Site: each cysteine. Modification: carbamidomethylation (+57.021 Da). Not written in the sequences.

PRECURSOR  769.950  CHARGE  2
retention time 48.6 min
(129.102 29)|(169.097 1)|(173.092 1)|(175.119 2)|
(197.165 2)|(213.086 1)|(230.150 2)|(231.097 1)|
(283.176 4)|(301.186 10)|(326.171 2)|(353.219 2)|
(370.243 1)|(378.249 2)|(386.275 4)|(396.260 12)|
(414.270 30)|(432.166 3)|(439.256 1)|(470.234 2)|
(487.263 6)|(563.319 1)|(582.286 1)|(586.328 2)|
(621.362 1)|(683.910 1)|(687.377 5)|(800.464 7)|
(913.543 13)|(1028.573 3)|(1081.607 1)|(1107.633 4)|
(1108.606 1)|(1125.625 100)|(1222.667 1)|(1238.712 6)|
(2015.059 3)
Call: ATKIPDIITVPNTR (confidence 0.99)
PTMs: none | Calculated mass: 1537.8828 Da | Matched intensity: 80% | Bond coverage: 10 of 13 | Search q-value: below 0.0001 | Source protein: CENP-V/GFA domain-containing protein (SMACR_06832, A0A8S8ZPA1) | Observed mass: 1537.885 Da
Peak assignments: 175.119 y1; 487.263 y4; 586.328 y5; 687.377 y6; 800.464 y7; 913.543 y8; 1028.573 y9; 1125.625 y10; 563.319 y10++; 1238.712 y11; 683.910 y12++; 173.092 b2; 301.186 b3; 414.270 b4; 470.234 y4-NH3; 1108.606 y10-NH3; 283.176 b3-H2O; 396.260 b4-H2O; 386.275 a4; 213.086 internal PD; 230.150 internal TK; 326.171 internal IPD; 439.256 internal IPDI

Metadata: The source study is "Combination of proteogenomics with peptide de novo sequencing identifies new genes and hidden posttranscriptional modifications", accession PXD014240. This sample is of Sordaria macrospora origin. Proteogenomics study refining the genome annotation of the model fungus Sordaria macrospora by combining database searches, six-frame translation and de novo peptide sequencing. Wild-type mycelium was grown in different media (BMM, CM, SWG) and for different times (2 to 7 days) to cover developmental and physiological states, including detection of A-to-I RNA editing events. Experimental condition: strain: R19027 (wild type); genotype: wild type; genome: PRJNA391581; material: mycelium; time: 7 days; medium: BMM liquid medium; method: trypsin digestion, pH 8. Cleavage enzyme: trypsin.